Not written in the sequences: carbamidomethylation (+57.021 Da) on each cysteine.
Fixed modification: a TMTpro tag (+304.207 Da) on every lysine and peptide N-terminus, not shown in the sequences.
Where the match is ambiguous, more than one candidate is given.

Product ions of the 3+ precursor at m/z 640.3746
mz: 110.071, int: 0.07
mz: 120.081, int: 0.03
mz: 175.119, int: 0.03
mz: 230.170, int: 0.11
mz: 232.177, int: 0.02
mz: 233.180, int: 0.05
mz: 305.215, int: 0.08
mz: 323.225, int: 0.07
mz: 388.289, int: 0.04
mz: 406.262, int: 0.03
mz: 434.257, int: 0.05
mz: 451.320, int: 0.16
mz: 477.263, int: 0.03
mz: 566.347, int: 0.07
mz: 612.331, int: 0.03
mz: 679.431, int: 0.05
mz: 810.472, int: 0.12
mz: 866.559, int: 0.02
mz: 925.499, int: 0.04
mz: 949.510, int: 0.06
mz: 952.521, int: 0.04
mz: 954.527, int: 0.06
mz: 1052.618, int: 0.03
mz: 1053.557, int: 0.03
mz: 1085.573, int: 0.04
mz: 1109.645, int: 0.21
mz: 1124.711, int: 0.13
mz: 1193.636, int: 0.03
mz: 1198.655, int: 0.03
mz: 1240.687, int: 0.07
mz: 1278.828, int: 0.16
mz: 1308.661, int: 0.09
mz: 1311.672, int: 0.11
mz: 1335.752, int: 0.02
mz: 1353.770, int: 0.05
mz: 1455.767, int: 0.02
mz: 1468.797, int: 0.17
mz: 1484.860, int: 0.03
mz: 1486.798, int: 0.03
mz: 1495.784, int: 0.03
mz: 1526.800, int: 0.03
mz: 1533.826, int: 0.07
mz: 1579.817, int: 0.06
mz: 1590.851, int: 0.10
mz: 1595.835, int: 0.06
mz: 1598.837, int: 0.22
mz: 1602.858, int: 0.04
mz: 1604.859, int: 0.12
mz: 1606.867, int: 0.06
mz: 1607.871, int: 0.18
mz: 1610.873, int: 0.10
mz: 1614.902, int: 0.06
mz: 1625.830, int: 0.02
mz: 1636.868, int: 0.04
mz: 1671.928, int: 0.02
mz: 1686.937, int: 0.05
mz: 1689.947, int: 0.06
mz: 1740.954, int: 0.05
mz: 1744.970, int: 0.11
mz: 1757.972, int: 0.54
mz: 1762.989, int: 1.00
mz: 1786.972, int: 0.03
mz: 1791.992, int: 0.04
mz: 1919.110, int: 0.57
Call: EKQDMLDK
Confidence: 99%
PTMs: only the fixed ones
Chemical formula: C65[13C]21H146N14[15N]6O25S
Calculated mass: 1918.1015 Da
Mass error: +0.2 ppm
Share of listed intensity explained: 29%
Cleavages seen: 7 of 7
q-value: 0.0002
Precursor neutral mass: 1918.102 Da
Matched peaks: y1 = 451.32; y2 = 566.35; y3 = 679.43; y4 = 810.47; y5 = 925.50; y6 = 1053.56; b1 = 434.26; b2 = 866.56; b4 = 1109.65; b5 = 1240.69; b6 = 1353.77; b7 = 1468.80; b5-NH3++ = 612.33; b6-H2O = 1335.75; a1 = 406.26; p = 1919.11; whole tag = 305.22

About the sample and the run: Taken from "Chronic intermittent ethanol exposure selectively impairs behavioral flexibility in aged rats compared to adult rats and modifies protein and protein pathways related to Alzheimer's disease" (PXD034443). Organism: Rattus norvegicus. Sample conditions: material: hippocampus; time: young adult (8 weeks old at start); tmt mix: ethanol gavage and water gavage rats; fraction: 2. For digestion, trypsin was used. Instrument used: Q Exactive HF.